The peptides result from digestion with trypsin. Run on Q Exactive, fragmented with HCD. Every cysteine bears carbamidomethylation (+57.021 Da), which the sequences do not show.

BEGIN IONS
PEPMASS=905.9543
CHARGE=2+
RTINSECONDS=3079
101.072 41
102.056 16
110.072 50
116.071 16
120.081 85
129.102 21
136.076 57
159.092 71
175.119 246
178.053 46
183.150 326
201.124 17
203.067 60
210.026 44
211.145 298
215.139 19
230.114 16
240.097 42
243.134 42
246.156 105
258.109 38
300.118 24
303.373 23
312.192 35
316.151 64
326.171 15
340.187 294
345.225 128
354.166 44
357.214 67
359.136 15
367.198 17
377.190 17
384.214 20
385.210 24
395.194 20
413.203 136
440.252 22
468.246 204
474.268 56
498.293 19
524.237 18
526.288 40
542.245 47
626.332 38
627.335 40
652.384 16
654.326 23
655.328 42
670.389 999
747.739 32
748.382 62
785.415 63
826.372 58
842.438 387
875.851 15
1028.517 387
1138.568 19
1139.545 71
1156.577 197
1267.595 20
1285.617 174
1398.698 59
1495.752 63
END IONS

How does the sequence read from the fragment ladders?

The neutral mass calculated from the precursor m/z 905.9543 and charge 2+ is 1809.894 Da.

y ladder from the C-terminus, baseline water + proton = 19.018:
y1 175.119: +156.101 = R
y2 246.156: +71.037 = A
y3 345.225: +99.069 = V
y4 474.268: +129.043 = E
y6 670.389: +196.121 = tentatively P + V, order unknown
y7 785.415: +115.026 = D
y8 842.438: +57.023 = G
y9 1028.517: +186.079 = W
y10 1156.577: +128.060 = Q
y11 1285.617: +129.040 = E
y12 1398.698: +113.081 = L/I
y13 1495.752: +97.054 = P
Beyond the last y ion, up to the whole peptide (MH+): 315.15 = an unread stretch

b ions, from the N-terminus, starting at a proton (1.007):
b2 203.067: +202.060 = tentatively A + M, or D + S, order unknown
b3 316.151: +113.084 = L/I
b4 413.203: +97.052 = P
b5 526.288: +113.085 = L/I
b6 655.328: +129.040 = E

Reading, N- to C-terminus: [gap 202.060]LPLEQWGD[gap 196.121]EVAR (unresolved stretches are given as masses). Each L may be isoleucine.

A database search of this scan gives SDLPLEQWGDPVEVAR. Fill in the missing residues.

Gap 202.060 -> SD (202.059)
Gap 196.121 -> PV (196.121)
Whole peptide: calculated 1809.890 Da, measured 1809.894.

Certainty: firm
Fragment assignments:
670.389,y6
842.438,y8
1028.517,y9
183.150,int. LP-CO
211.145,int. LP
340.187,int. PLE
175.119,y1
468.246,int. PLEQ
1156.577,y10
1285.617,y11
413.203,b4
345.225,y3
246.156,y2
159.092,imm. W
1139.545,y10-NH3
316.151,b3
785.415,y7
1495.752,y13
748.382,y13^2
203.067,b2
1398.698,y12
474.268,y4
240.097,int. EQ-H2O
243.134,int. LE
655.328,b6
101.072,imm. Q
627.335,a6
526.288,b5
258.109,int. EQ
385.210,a4
654.326,int. PLEQW
395.194,b4-H2O
498.293,a5
1138.568,y10-H2O
215.139,int. LE-CO
102.056,imm. E
230.114,int. EQ-CO
652.384,y6-H2O
359.136,int. WGD
326.171,int. DLP